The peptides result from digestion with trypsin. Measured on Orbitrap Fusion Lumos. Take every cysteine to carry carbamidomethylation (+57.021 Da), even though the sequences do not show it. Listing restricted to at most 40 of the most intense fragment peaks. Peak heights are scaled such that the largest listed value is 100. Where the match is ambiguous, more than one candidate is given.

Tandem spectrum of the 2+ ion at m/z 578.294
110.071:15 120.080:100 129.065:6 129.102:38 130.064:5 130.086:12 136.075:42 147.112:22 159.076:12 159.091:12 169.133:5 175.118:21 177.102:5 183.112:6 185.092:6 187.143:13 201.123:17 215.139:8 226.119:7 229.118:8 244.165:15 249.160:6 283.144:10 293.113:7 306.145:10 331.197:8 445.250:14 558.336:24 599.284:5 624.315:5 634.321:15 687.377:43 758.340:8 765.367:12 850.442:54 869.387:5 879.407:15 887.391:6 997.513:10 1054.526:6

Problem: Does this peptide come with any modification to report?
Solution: No, nothing to report.

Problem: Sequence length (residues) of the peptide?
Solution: 10 residues.

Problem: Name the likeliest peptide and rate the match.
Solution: TGFYELQAAR, probability 99%

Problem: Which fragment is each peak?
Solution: 120.08 imm F, 136.08 imm Y, 159.08 b2, 175.12 y1, 293.11 internal YE, 306.15 b3, 445.25 y4, 558.34 y5, 687.38 y6, 850.44 y7, 997.51 y8, 1054.53 y9

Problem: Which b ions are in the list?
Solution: b2 and b3.

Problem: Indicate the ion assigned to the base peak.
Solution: That's imm F at m/z 120.080, in other words the immonium ion of phenylalanine.

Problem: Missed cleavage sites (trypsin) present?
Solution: Missed cleavages: none.

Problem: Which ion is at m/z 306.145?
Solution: The ion at m/z 306.145 is b3, corresponding to the first 3 residues (TGF), charge 1+.